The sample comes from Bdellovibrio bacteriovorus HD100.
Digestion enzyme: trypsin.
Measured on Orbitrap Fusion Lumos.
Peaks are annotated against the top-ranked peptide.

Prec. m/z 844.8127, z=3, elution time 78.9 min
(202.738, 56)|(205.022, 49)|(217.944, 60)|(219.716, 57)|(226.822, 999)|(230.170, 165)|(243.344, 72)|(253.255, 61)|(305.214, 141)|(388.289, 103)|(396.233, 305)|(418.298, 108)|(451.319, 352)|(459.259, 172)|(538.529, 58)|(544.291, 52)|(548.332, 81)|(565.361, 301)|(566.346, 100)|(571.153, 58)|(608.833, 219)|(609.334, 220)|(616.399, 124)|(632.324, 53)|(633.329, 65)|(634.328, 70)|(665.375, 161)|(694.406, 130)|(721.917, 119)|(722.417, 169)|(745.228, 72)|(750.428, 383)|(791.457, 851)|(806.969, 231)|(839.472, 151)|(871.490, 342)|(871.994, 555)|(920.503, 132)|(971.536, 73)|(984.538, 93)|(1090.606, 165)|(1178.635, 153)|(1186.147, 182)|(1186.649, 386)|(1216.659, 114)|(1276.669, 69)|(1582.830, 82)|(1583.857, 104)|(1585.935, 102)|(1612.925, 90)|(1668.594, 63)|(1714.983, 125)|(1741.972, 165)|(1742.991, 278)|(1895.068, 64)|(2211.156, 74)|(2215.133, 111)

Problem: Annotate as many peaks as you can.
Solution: 305.214 (tag ion), 396.233 (y4²⁺), 451.319 (y1), 459.259 (b6²⁺), 548.332 (y2-NH3), 565.361 (y2), 608.833 (b9²⁺), 609.334 (b9²⁺ M+1), 665.375 (b10²⁺), 694.406 (y3), 721.917 (b11²⁺), 722.417 (b11²⁺ M+1), 750.428 (b12²⁺), 791.457 (y4), 806.969 (b13²⁺), 871.490 (b14²⁺), 871.994 (b14²⁺ M+1), 920.503 (y5), 984.538 (b16²⁺), 1090.606 (y7), 1216.659 (b9), 1612.925 (b13), 1741.972 (b14)

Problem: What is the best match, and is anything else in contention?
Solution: (tmtpro)-GGNIRDGIELLGLEPENK(tmtpro), confident, 99%

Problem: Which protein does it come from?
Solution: Secreted protein (Bd3572, Q6MHH2), residues 292 to 309.

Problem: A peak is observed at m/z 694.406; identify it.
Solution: What appears at m/z 694.406 is y3, namely the last 3 residues (ENK), charge 1+.